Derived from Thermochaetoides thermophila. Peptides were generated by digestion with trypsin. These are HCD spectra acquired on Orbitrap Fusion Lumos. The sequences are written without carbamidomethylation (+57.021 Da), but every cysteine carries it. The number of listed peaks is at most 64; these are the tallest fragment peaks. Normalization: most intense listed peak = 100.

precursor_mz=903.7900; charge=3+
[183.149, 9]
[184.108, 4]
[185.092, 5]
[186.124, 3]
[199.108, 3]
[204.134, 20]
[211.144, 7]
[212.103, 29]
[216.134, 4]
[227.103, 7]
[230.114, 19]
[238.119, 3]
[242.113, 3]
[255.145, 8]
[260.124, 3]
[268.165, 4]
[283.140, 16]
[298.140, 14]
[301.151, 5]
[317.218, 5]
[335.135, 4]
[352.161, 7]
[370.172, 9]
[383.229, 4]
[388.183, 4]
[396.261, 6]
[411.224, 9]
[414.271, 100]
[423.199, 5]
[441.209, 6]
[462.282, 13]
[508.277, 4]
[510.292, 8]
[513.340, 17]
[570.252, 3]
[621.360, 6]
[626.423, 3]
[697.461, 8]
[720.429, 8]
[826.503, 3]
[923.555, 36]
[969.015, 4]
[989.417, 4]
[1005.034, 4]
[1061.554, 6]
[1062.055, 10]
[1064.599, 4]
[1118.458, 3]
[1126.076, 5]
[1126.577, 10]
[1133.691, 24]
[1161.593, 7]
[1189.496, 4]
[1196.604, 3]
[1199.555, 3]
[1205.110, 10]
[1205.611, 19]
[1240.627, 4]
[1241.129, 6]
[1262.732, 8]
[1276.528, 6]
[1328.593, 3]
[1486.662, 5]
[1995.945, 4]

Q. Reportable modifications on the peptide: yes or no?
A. No modification to report.

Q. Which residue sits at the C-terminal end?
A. Lysine, symbol K.

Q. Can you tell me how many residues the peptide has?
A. Residue count: 27.

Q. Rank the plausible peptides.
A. GATASAENAEDSQSKEPLPEAIVPLGK [0.99]

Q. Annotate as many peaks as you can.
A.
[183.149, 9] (internal PL-CO)
[184.108, 4] (none)
[185.092, 5] (none)
[186.124, 3] (y2-H2O)
[199.108, 3] (internal EP-CO)
[204.134, 20] (y2)
[211.144, 7] (internal PL)
[212.103, 29] (b3-H2O)
[216.134, 4] (internal SK)
[227.103, 7] (internal EP)
[230.114, 19] (b3)
[238.119, 3] (none)
[242.113, 3] (internal TAS-H2O)
[255.145, 8] (none)
[260.124, 3] (internal TAS)
[268.165, 4] (internal PLG)
[283.140, 16] (b4-H2O)
[298.140, 14] (internal PEA)
[301.151, 5] (b4)
[317.218, 5] (y3)
[335.135, 4] (none)
[352.161, 7] (none)
[370.172, 9] (b5-H2O)
[383.229, 4] (none)
[388.183, 4] (b5)
[396.261, 6] (y4-H2O)
[411.224, 9] (internal LPEA)
[414.271, 100] (y4)
[423.199, 5] (none)
[441.209, 6] (b6-H2O)
[462.282, 13] (y9²⁺)
[508.277, 4] (internal PLPEA)
[510.292, 8] (internal PEAIV)
[513.340, 17] (y5)
[570.252, 3] (b7-H2O)
[621.360, 6] (internal PLPEAI)
[626.423, 3] (y6)
[697.461, 8] (y7)
[720.429, 8] (none)
[826.503, 3] (y8)
[923.555, 36] (y9)
[969.015, 4] (y18²⁺)
[989.417, 4] (none)
[1005.034, 4] (none)
[1061.554, 6] (y20²⁺)
[1062.055, 10] (y20²⁺ iso1)
[1064.599, 4] (none)
[1118.458, 3] (none)
[1126.076, 5] (y21²⁺)
[1126.577, 10] (y21²⁺ iso1)
[1133.691, 24] (y11)
[1161.593, 7] (y22²⁺)
[1189.496, 4] (none)
[1196.604, 3] (y23-NH3²⁺)
[1199.555, 3] (none)
[1205.110, 10] (y23²⁺)
[1205.611, 19] (y23²⁺ iso1)
[1240.627, 4] (y24²⁺)
[1241.129, 6] (y24²⁺ iso1)
[1262.732, 8] (y12)
[1276.528, 6] (none)
[1328.593, 3] (none)
[1486.662, 5] (none)
[1995.945, 4] (none)

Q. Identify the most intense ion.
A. The peak at m/z 414.271 is y4: the last 4 residues (PLGK), charge 1+.

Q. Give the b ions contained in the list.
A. b3, b4 and b5.

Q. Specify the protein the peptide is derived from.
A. Putative mitochondrial fusion protein (CTHT_0025000, G0S5P5, Chaetomium thermophilum), residues 414 to 440.

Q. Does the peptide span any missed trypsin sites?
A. 1 in total, after K15.